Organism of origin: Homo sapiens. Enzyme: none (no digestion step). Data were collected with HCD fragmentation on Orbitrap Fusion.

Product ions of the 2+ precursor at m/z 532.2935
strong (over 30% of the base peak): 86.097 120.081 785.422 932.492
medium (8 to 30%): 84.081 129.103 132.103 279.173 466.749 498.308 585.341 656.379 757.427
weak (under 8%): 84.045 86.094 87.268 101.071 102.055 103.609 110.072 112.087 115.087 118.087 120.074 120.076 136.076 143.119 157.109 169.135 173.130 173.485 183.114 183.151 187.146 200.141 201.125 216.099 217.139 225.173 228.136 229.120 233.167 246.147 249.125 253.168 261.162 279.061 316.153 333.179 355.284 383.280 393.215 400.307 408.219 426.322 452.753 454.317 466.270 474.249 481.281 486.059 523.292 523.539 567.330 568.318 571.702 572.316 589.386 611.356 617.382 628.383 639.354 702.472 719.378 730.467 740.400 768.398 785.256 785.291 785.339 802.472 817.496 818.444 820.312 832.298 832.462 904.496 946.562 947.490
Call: RILDSAEFI, 99%
Modifications: none
Theoretical neutral mass: 1062.5710 Da
Error: +1.4 ppm
Observed mass: 1062.572 Da
Matched peaks: 785.422 is b7 | 120.081 is F immonium | 86.097 is L/I immonium | 932.492 is b8 | 279.173 is y2 | 132.103 is y1 | 757.427 is a7 | 498.308 is b4 | 656.379 is b6 | 466.749 is b8^2 | 585.341 is b5 | 904.496 is a8 | 628.383 is a6 | 102.055 is E immonium | 523.292 is precursor-H2O^2 | 84.045 is E-H2O immonium | 481.281 is b4-NH3 | 393.215 is b7^2 | 567.330 is b5-H2O | 383.280 is b3 | 253.168 is b2-NH3 | 229.120 is int LD | 112.087 is R-NH3 immonium | 768.398 is b7-NH3 | 568.318 is b5-NH3 | 201.125 is int LD-CO | 316.153 is int LDS | 261.162 is y2-H2O | 639.354 is b6-NH3 | 408.219 is y3 | 355.284 is a3
Probably mixed in: RLLAYISQV, 2+, precursor 531.82. Ions: 118.087 is y1 | 246.147 is y2 | 333.179 is y3 | 454.317 is b4 | 617.382 is b5 | 730.467 is b6 | 817.496 is b7